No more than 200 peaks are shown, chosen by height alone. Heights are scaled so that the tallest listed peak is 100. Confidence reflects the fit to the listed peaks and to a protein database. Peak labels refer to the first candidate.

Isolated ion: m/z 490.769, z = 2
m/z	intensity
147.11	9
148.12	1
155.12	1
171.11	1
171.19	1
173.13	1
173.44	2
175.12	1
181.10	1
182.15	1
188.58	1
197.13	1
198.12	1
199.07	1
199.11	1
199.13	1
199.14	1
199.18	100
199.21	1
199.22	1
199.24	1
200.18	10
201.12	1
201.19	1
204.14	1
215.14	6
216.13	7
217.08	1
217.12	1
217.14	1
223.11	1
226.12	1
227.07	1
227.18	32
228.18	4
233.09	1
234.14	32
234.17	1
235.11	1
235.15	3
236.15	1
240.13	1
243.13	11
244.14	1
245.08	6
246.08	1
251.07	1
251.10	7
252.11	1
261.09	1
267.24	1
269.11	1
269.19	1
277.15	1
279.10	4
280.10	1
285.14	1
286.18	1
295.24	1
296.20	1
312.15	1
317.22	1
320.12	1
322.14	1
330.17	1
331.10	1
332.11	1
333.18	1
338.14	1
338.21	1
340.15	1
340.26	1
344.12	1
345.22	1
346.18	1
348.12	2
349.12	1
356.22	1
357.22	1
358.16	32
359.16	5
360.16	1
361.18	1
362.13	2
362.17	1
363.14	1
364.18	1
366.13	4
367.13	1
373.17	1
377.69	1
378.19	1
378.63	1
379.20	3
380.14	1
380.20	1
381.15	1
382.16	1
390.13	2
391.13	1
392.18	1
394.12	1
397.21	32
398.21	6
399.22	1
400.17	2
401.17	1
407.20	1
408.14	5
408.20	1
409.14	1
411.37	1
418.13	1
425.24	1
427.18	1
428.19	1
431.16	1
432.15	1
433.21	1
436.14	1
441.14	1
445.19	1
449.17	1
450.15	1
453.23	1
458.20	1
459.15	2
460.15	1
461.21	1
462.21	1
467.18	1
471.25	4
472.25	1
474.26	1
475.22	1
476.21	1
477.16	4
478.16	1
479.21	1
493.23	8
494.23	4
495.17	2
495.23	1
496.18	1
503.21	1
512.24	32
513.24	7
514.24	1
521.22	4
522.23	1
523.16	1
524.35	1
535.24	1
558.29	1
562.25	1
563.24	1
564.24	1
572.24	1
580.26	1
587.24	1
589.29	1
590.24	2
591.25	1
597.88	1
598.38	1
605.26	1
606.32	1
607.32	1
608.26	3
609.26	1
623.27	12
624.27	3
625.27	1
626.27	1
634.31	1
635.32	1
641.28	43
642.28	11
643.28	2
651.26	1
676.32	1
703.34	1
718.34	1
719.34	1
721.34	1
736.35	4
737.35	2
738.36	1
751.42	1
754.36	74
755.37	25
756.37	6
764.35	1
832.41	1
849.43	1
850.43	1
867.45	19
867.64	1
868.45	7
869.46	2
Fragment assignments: {"147.11": "y1 +K", "234.14": "y2 +S", "397.21": "y3 +Y", "512.24": "y4 +D", "641.28": "y5 +E", "754.36": "y6 +I", "377.69": "y6(2+)", "867.45": "y7 +L", "227.18": "b2 +LL", "340.26": "b3 +I", "216.13": "y2-18", "217.12": "y2-17", "379.20": "y3-18", "494.23": "y4-18", "623.27": "y5-18", "736.35": "y6-18", "849.43": "y7-18", "199.18": "a2", "215.14": "int. IE-28", "217.08": "int. ED-28", "223.11": "int. YS-28", "227.07": "int. ED-18", "233.09": "int. YS-18", "243.13": "int. IE", "245.08": "int. ED", "251.10": "int. YS", "279.10": "int. DY", "338.21": "int. LIE-18", "340.15": "int. IED-18", "348.12": "int. DYS-18", "356.22": "int. LIE", "358.16": "int. IED", "366.13": "int. DYS", "390.13": "int. EDY-18", "408.14": "int. EDY", "471.25": "int. LIED", "495.17": "int. EDYS", "521.22": "int. IEDY", "148.12": "y1 13C", "217.14": "y2-18 13C", "228.18": "b2 13C", "235.15": "y2 13C", "236.15": "y2 13C2", "244.14": "int. IE 13C", "246.08": "int. ED 13C", "252.11": "int. YS 13C", "280.10": "int. DY 13C", "349.12": "int. DYS-18 13C", "357.22": "int. LIE 13C", "359.16": "int. IED 13C", "360.16": "int. IED 13C2", "367.13": "int. DYS 13C", "378.19": "y6(2+) 13C", "380.20": "y3-18 13C", "391.13": "int. EDY-18 13C", "398.21": "y3 13C", "399.22": "y3 13C2", "409.14": "int. EDY 13C", "472.25": "int. LIED 13C", "495.23": "y4-18 13C", "496.18": "int. EDYS 13C", "513.24": "y4 13C", "514.24": "y4 13C2", "522.23": "int. IEDY 13C", "624.27": "y5-18 13C", "625.27": "y5-18 13C2", "642.28": "y5 13C", "643.28": "y5 13C2", "737.35": "y6-18 13C", "738.36": "y6-18 13C2", "755.37": "y6 13C", "756.37": "y6 13C2", "850.43": "y7-18 13C", "868.45": "y7 13C", "869.46": "y7 13C2"}
ID: LLIEDYSK
Conf.: 99%
Calculated mass: 979.5226 Da
Matched intensity: 87%
Precursor neutral mass: 979.523 Da

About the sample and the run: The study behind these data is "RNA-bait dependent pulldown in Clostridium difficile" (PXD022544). Derived from Clostridioides difficile 630. The digestion used trypsin. The fragmentation method was HCD, and the measurements were made on Orbitrap Fusion.